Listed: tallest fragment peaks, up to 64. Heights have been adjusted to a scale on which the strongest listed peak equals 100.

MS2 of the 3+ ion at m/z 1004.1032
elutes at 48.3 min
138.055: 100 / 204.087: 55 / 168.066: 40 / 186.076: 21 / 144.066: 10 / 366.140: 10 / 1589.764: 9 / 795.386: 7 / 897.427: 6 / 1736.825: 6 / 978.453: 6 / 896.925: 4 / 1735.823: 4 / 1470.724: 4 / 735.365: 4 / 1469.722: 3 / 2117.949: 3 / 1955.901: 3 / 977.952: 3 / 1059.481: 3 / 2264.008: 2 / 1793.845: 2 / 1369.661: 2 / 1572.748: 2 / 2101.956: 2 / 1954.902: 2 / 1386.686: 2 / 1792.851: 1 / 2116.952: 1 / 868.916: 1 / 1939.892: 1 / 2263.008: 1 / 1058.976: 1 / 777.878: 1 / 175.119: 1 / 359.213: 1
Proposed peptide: [TMT6plex]-EEQFNSTFR plus an N-glycan near 1623 Da; its composition is open, taking the precursor as the M+1 isotope peak
How sure: fairly confident
Neutral mass: 3009.288 Da
Annotated peaks: 175.119 [y1]; 359.213 [b1]; 138.055 [HexNAc fragment]; 144.066 [HexNAc fragment]; 168.066 [HexNAc-2H2O]; 186.076 [HexNAc-H2O]; 204.087 [HexNAc]; 366.140 [HexHexNAc]; 795.386 [Y1²⁺]; 896.925 [Y2²⁺]; 977.952 [Y3²⁺]; 1058.976 [Y4²⁺]; 1386.686 [Y0]; 1589.764 [Y1]; 1792.851 [Y2]; 1954.902 [Y3]; 2116.952 [Y4]; 897.427 [Y2²⁺ isotope]; 978.453 [Y3²⁺ isotope]; 1059.481 [Y4²⁺ isotope]; 1793.845 [Y2 isotope]; 1955.901 [Y3 isotope]; 2117.949 [Y4 isotope]

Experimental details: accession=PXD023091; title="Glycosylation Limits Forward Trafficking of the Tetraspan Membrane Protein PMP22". Taxonomy: Homo sapiens. Recorded for this sample: strain: HEK293; material: cell lysate; treatment: anti-myc co-immunoprecipitation (PMP22 bait); extract: anti-myc immunoprecipitate; method: TMT 6-plex, MudPIT LC-MS/MS. Proteins were proteolysed with trypsin. The technique used to fragment the peptides was HCD.